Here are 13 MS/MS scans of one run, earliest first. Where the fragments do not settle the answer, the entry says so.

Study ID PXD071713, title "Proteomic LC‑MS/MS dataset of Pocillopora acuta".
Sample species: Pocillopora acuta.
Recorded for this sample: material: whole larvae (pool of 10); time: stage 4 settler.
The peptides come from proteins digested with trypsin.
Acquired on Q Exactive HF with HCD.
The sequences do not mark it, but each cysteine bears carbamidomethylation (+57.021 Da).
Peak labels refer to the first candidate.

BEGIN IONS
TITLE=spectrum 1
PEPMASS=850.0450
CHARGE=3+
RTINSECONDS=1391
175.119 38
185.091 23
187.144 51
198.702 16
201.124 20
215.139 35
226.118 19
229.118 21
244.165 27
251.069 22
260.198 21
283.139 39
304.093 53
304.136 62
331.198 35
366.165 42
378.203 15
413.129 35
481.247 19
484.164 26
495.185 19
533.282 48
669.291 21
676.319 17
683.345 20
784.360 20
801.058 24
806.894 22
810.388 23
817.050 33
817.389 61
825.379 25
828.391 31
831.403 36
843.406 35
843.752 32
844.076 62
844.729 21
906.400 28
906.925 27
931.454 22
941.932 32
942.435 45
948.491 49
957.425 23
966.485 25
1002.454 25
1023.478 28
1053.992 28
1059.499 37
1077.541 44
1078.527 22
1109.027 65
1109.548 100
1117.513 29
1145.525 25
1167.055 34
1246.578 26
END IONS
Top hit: none found
Neutral mass: 2547.113 Da

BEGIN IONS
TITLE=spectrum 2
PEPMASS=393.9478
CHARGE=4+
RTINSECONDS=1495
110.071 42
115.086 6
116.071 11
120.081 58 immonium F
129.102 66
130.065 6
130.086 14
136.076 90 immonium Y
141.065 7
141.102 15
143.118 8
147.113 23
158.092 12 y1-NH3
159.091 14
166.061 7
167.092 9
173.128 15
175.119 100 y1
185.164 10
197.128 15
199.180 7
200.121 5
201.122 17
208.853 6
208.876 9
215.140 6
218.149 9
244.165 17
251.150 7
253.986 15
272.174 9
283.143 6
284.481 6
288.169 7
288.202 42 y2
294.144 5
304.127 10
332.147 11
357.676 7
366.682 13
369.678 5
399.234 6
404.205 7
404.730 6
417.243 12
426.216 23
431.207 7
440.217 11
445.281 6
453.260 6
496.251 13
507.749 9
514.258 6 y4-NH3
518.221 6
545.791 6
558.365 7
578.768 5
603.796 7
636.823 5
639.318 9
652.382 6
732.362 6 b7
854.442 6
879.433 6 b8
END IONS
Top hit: [Acetyl]-MLASLSSFYENIR 0.35
Neutral mass: 1571.762 Da

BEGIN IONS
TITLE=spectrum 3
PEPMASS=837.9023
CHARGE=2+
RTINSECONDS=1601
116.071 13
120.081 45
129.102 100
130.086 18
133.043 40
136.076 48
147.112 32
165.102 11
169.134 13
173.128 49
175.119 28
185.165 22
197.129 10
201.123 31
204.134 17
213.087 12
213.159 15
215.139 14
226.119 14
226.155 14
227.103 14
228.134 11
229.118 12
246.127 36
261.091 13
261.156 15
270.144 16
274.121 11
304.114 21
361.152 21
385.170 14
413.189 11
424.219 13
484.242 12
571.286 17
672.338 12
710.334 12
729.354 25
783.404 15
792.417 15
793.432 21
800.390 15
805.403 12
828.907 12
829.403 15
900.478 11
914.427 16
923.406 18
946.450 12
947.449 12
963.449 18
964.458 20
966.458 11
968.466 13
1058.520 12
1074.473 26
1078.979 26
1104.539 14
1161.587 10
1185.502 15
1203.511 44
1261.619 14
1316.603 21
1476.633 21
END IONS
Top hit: none found
Neutral mass: 1673.790 Da
Seems to contain ions of: TVCIECNAGTFYNK (2+, m/z 838.87): 147.112 [y1], 201.123 [b2], 261.156 [y2], 361.152 [b3], 424.219 [y3], 571.286 [y4], 672.338 [y5], 729.354 [y6], 800.390 [y7], 1074.473 [y9], 1203.511 [y10], 1316.603 [y11], 1476.633 [y12]

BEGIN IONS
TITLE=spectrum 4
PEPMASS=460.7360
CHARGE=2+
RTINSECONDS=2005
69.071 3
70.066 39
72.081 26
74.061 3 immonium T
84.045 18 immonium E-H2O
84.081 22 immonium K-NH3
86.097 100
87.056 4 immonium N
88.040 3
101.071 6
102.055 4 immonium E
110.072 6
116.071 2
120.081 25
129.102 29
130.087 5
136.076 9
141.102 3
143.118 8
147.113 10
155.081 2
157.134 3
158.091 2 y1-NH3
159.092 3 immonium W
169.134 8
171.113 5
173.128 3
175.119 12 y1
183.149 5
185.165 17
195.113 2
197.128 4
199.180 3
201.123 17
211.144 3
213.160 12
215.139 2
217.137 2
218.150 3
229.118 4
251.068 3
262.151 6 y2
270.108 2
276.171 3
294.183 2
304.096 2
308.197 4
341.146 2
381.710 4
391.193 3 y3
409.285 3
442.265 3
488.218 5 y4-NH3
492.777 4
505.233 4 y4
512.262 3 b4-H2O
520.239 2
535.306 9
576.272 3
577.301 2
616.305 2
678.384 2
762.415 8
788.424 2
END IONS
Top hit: KTWNESR 0.60
Neutral mass: 919.457 Da

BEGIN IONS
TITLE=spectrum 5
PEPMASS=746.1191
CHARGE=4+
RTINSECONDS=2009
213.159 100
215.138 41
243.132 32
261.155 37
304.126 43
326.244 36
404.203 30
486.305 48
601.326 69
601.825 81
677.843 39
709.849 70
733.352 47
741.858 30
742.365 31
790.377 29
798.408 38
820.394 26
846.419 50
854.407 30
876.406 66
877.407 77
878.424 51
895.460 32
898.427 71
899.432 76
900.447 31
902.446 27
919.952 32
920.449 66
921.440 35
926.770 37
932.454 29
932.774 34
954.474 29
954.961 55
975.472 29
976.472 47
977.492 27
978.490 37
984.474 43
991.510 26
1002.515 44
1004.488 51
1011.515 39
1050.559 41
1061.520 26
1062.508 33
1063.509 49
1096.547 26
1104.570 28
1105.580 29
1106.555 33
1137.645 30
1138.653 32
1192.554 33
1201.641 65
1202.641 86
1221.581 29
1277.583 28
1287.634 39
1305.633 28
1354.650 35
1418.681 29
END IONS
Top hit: unassigned
Neutral mass: 2980.447 Da

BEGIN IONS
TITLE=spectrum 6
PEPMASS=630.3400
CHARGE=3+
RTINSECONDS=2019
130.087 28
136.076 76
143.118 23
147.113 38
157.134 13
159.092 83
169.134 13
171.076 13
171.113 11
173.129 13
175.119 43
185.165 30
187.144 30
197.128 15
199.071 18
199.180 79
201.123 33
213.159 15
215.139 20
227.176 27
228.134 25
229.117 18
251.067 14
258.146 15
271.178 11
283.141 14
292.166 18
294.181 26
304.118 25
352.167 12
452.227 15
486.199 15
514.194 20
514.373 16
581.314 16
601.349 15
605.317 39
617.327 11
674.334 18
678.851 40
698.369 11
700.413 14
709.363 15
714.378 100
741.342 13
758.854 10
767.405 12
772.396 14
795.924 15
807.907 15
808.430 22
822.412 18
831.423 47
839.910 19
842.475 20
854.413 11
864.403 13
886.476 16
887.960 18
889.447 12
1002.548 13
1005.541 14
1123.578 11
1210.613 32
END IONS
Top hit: no confident match
Neutral mass: 1887.998 Da

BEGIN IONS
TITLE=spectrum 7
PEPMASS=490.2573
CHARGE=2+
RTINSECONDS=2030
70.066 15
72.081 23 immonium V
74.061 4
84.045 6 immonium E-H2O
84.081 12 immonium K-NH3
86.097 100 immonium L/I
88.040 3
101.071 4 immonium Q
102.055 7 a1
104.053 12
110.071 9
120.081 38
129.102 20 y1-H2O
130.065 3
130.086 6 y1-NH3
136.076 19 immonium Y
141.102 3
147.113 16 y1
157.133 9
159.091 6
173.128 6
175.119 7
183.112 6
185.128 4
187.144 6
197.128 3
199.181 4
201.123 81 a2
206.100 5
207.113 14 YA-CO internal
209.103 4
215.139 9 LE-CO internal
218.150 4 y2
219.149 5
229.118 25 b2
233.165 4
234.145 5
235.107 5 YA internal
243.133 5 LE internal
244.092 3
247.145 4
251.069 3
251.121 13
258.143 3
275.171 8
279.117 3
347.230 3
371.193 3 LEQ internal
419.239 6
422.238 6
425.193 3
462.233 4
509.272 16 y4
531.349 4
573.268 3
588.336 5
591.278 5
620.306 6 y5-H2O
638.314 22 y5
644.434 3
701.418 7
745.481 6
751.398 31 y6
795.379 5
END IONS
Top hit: EVLEQYAK 0.80
Neutral mass: 978.500 Da

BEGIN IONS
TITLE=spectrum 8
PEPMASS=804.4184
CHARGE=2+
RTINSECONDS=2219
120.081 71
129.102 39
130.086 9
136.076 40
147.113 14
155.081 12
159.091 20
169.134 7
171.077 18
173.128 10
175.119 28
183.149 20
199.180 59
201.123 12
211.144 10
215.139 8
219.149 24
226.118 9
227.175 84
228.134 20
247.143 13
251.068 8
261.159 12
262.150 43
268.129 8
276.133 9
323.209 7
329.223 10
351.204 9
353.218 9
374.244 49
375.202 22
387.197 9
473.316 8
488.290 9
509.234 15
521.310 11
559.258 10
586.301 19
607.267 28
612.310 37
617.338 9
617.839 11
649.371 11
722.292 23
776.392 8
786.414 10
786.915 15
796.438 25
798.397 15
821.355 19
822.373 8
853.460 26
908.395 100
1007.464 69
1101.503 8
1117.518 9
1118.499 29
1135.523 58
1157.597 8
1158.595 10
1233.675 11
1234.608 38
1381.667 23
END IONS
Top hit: unidentified
Neutral mass: 1606.822 Da

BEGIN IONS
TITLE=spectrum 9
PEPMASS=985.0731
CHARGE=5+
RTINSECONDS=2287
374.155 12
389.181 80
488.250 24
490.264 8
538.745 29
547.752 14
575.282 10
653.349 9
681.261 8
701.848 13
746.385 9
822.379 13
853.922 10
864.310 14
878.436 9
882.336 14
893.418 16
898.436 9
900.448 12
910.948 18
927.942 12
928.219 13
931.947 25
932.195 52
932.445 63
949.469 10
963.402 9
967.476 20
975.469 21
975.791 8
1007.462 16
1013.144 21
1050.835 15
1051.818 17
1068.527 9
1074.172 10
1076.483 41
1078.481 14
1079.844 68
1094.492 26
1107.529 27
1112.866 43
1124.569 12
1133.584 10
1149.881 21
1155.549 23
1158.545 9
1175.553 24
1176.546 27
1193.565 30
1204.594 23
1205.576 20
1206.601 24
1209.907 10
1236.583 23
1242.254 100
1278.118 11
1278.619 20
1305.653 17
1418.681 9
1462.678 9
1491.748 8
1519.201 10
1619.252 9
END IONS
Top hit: unknown
Neutral mass: 4920.329 Da

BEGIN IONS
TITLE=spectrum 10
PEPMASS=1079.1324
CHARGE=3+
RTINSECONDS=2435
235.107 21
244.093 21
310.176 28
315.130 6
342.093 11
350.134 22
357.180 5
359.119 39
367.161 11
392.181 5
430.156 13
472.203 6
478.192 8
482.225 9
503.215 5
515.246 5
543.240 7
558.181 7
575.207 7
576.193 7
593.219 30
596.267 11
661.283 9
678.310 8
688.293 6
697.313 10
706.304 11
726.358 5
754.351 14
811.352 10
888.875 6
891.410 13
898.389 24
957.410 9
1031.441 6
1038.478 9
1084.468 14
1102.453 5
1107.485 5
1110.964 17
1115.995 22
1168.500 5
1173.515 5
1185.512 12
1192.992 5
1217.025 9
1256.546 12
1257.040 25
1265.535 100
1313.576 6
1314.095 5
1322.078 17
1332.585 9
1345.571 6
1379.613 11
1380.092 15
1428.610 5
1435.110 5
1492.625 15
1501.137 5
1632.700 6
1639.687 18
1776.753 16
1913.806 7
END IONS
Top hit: unidentified
Neutral mass: 3234.375 Da

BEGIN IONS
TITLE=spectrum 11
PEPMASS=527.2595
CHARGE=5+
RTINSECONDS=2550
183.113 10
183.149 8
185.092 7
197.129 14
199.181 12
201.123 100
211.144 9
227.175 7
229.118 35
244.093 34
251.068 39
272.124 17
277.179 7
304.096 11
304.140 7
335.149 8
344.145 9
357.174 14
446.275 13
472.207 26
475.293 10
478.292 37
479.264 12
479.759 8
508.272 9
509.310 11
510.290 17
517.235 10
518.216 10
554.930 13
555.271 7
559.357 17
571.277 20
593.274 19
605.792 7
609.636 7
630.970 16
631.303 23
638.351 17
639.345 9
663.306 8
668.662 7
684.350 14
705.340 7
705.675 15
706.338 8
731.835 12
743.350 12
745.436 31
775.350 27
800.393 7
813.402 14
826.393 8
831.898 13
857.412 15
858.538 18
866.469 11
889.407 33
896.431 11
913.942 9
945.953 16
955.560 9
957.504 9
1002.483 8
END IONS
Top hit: not identified
Neutral mass: 2631.261 Da

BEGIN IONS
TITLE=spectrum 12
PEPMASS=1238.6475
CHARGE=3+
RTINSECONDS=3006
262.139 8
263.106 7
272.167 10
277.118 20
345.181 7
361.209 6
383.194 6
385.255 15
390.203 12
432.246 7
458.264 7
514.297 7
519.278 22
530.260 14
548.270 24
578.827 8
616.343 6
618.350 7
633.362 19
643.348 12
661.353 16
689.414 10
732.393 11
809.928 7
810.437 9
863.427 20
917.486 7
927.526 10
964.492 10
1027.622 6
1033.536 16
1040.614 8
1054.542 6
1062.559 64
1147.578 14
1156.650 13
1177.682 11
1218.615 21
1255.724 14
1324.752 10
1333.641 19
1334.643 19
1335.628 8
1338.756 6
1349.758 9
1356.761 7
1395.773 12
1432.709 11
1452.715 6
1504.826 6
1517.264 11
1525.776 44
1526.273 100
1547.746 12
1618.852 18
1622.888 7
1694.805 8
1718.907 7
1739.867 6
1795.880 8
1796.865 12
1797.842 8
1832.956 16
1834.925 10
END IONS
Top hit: none found
Neutral mass: 3712.921 Da

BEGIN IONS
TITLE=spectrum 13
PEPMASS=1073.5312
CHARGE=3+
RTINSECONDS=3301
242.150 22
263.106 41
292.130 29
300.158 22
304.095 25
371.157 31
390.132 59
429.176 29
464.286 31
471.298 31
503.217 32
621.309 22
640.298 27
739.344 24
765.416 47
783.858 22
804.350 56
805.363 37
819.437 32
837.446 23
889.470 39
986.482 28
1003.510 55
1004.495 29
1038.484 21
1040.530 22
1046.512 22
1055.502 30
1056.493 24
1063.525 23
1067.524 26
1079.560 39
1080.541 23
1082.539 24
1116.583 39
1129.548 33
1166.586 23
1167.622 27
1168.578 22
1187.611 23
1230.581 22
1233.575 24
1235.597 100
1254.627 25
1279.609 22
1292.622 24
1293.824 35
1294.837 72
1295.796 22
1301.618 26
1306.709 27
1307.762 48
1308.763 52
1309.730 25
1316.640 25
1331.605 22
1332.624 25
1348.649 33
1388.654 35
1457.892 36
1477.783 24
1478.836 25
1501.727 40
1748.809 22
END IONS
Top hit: no confident match
Neutral mass: 3217.572 Da